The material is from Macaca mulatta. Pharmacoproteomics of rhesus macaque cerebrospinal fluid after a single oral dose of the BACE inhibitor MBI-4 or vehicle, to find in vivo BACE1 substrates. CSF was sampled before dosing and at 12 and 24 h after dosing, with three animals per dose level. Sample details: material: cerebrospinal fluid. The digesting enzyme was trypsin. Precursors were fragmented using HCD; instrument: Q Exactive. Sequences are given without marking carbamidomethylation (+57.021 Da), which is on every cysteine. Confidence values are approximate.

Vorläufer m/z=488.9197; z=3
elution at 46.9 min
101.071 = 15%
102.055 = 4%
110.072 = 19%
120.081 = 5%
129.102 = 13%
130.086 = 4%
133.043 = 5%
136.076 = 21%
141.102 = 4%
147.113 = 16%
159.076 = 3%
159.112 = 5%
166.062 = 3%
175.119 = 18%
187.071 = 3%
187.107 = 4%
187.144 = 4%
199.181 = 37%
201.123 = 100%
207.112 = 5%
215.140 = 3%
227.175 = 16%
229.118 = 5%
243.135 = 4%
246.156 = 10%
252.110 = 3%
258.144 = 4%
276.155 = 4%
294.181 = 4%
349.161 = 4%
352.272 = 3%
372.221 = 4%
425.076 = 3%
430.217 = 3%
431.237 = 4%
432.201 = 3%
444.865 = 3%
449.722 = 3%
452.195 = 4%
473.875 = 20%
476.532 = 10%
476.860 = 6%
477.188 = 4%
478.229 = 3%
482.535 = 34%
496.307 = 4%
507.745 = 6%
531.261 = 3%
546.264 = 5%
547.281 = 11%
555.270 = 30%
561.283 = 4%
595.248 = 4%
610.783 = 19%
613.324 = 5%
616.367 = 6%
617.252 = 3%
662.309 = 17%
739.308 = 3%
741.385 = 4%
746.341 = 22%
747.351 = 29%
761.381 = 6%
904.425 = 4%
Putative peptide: ILEPGGHVDAETAR, probability 99%
Calculated mass: 1463.7369 Da | Precursor error: +0.3 ppm | Intensity explained: 32% | Bonds covered: 9 of 13 | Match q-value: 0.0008 | Observed mass: 1463.737 Da | Order not shown by the fragments: P4-G5, A10-T12
Annotation:
101.071 = 15% = n/a
102.055 = 4% = imm(E)
110.072 = 19% = imm(H)
120.081 = 5% = n/a
129.102 = 13% = n/a
130.086 = 4% = n/a
133.043 = 5% = n/a
136.076 = 21% = n/a
141.102 = 4% = n/a
147.113 = 16% = n/a
159.076 = 3% = n/a
159.112 = 5% = n/a
166.062 = 3% = n/a
175.119 = 18% = y1
187.071 = 3% = n/a
187.107 = 4% = n/a
187.144 = 4% = n/a
199.181 = 37% = a2
201.123 = 100% = n/a
207.112 = 5% = n/a
215.140 = 3% = n/a
227.175 = 16% = b2
229.118 = 5% = n/a
243.135 = 4% = n/a
246.156 = 10% = y2
252.110 = 3% = GGH internal
258.144 = 4% = n/a
276.155 = 4% = n/a
294.181 = 4% = n/a
349.161 = 4% = PGGH internal
352.272 = 3% = n/a
372.221 = 4% = n/a
425.076 = 3% = n/a
430.217 = 3% = n/a
431.237 = 4% = n/a
432.201 = 3% = n/a
444.865 = 3% = n/a
449.722 = 3% = y8^2+
452.195 = 4% = n/a
473.875 = 20% = n/a
476.532 = 10% = n/a
476.860 = 6% = n/a
477.188 = 4% = n/a
478.229 = 3% = y9^2+
482.535 = 34% = n/a
496.307 = 4% = n/a
507.745 = 6% = n/a
531.261 = 3% = n/a
546.264 = 5% = y11-H2O^2+
547.281 = 11% = y5
555.270 = 30% = y11^2+
561.283 = 4% = n/a
595.248 = 4% = n/a
610.783 = 19% = y12-H2O^2+
613.324 = 5% = n/a
616.367 = 6% = n/a
617.252 = 3% = n/a
662.309 = 17% = y6
739.308 = 3% = n/a
741.385 = 4% = n/a
746.341 = 22% = n/a
747.351 = 29% = n/a
761.381 = 6% = y7
904.425 = 4% = n/a